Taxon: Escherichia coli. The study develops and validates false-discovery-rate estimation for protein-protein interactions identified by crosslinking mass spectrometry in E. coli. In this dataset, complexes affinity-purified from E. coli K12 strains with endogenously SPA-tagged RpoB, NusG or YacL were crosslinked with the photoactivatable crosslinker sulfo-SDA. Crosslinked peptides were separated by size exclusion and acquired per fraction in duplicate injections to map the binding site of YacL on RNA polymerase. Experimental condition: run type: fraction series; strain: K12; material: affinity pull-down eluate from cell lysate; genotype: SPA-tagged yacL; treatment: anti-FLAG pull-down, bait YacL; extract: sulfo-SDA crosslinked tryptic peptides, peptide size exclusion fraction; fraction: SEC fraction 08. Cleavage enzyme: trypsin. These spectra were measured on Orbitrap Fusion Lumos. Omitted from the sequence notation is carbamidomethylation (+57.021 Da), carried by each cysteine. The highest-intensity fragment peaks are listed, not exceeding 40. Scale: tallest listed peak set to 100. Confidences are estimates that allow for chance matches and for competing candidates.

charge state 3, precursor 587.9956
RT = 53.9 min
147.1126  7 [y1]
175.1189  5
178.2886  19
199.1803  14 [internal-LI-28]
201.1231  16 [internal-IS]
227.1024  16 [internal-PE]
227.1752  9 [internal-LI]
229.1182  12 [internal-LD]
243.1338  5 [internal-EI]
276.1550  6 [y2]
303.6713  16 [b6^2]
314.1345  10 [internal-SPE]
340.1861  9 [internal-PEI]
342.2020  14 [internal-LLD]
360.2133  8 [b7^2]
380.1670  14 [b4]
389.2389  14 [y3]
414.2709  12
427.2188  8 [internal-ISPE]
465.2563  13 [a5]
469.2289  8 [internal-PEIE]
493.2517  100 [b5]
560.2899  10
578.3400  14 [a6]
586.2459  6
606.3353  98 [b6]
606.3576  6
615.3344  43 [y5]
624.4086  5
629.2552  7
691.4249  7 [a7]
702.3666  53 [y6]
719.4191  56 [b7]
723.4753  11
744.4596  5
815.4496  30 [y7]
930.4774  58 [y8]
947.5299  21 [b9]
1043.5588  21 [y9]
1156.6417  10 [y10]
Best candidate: HGANLILLDISPEIEK, probability 99%
Formula: C79H132N20O25
Theoretical neutral mass: 1760.9672 Da
Precursor error: -1.3 ppm
Bonds covered: 11 of 15
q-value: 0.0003
Protein: Oxidoreductase UcpA (ucpA, Q8XBJ4)
Position in protein: 29-44
Observed mass: 1760.965 Da